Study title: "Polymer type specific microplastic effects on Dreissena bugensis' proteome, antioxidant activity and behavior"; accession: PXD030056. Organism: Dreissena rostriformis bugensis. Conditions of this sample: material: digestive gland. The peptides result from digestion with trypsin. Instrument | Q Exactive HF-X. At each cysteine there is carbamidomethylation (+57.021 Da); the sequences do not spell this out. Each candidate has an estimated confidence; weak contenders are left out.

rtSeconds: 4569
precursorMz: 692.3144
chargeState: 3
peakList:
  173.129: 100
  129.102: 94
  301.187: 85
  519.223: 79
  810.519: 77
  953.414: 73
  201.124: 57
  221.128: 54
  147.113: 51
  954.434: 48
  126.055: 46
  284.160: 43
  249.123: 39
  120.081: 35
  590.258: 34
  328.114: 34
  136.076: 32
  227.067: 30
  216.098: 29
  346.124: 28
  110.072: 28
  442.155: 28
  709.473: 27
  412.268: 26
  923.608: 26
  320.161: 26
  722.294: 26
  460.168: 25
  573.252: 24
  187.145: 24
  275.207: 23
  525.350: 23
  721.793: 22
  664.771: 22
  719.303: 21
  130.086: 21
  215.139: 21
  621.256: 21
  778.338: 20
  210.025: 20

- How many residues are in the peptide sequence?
  Its length is 19 residues.

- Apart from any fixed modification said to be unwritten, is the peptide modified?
  No modification to report.

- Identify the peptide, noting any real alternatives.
  * SLTFALNSGCAPHEAPCDK - very strong

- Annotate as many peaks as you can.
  {"147.113": "y1", "519.223": "y4", "590.258": "y5", "719.303": "y6", "953.414": "y8", "621.256": "y11(2+)", "664.771": "y12(2+)", "721.793": "y13(2+)", "778.338": "y14(2+)", "201.124": "b2", "129.102": "y1-H2O", "130.086": "y1-NH3", "284.160": "b3-H2O", "173.129": "a2", "187.145": "int. LT-CO", "215.139": "int. LT", "221.128": "int. TF-CO", "249.123": "int. TF", "320.161": "int. TFA", "110.072": "imm(H)", "120.081": "imm(F)", "722.294": "y13(2+)+i"}

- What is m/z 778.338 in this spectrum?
  The signal at m/z 778.338 is annotated y14(2+): the last 14 residues (LNSGCAPHEAPCDK), charge 2+.

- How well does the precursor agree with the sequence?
  The calculated value is m/z 692.3155, and the resulting error is -1.7 ppm.

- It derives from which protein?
  Uncharacterized protein (DPMN_063137, A0A9D4HJW3, Dreissena polymorpha), residues 19 to 37.